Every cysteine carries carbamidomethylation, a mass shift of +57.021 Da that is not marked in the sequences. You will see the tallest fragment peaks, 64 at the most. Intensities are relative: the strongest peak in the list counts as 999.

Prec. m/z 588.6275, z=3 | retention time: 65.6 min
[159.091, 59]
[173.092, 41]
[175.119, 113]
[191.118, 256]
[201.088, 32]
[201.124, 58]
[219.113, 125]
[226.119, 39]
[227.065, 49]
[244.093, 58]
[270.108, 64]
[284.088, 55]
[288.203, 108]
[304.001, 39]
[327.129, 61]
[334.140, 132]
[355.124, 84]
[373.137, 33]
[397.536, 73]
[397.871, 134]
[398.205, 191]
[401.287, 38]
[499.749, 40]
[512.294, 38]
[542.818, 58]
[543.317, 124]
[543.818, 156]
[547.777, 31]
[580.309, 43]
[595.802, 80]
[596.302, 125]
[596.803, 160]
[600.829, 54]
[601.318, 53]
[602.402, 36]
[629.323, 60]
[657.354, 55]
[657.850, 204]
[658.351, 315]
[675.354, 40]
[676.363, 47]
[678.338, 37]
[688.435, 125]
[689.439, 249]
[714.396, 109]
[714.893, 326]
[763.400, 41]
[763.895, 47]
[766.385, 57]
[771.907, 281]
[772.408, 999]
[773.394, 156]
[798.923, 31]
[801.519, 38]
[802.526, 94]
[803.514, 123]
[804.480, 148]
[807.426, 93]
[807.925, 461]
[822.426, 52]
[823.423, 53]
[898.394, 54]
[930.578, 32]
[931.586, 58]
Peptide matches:
1) LHTDLWPQGSPEDIR [highly likely]
Modified residues: none
Formula: C78H118N22O25
Error: -1.8 ppm
Matched intensity: 7%
Backbone bonds with an ion: 5 of 14
Source protein: Microtubule associated protein 1A (MAP1A, A0A3Q1M9Z4)
Protein's organism: Bos taurus
Explained peaks:
[159.091, 59] = imm W
[173.092, 41] = unassigned
[175.119, 113] = y1
[191.118, 256] = unassigned
[201.088, 32] = unassigned
[201.124, 58] = unassigned
[219.113, 125] = unassigned
[226.119, 39] = unassigned
[227.065, 49] = unassigned
[244.093, 58] = unassigned
[270.108, 64] = unassigned
[284.088, 55] = unassigned
[288.203, 108] = y2
[304.001, 39] = unassigned
[327.129, 61] = unassigned
[334.140, 132] = unassigned
[355.124, 84] = unassigned
[373.137, 33] = unassigned
[397.536, 73] = unassigned
[397.871, 134] = unassigned
[398.205, 191] = unassigned
[401.287, 38] = unassigned
[499.749, 40] = y9 2+
[512.294, 38] = unassigned
[542.818, 58] = unassigned
[543.317, 124] = unassigned
[543.818, 156] = unassigned
[547.777, 31] = unassigned
[580.309, 43] = b5
[595.802, 80] = unassigned
[596.302, 125] = unassigned
[596.803, 160] = unassigned
[600.829, 54] = unassigned
[601.318, 53] = unassigned
[602.402, 36] = unassigned
[629.323, 60] = y5
[657.354, 55] = unassigned
[657.850, 204] = unassigned
[658.351, 315] = unassigned
[675.354, 40] = unassigned
[676.363, 47] = unassigned
[678.338, 37] = unassigned
[688.435, 125] = unassigned
[689.439, 249] = unassigned
[714.396, 109] = unassigned
[714.893, 326] = unassigned
[763.400, 41] = unassigned
[763.895, 47] = unassigned
[766.385, 57] = b6
[771.907, 281] = unassigned
[772.408, 999] = unassigned
[773.394, 156] = unassigned
[798.923, 31] = unassigned
[801.519, 38] = unassigned
[802.526, 94] = unassigned
[803.514, 123] = unassigned
[804.480, 148] = unassigned
[807.426, 93] = unassigned
[807.925, 461] = unassigned
[822.426, 52] = unassigned
[823.423, 53] = unassigned
[898.394, 54] = unassigned
[930.578, 32] = unassigned
[931.586, 58] = unassigned

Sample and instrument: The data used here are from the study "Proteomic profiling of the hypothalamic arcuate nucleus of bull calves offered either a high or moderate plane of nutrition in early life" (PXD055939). Origin (species): Bos taurus. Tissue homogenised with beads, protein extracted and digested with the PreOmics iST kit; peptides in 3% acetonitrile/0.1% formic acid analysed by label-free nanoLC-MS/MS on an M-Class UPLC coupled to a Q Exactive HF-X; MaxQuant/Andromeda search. The sample: material: hypothalamic arcuate nucleus. Digestion was done with trypsin. Fragmentation technique: HCD.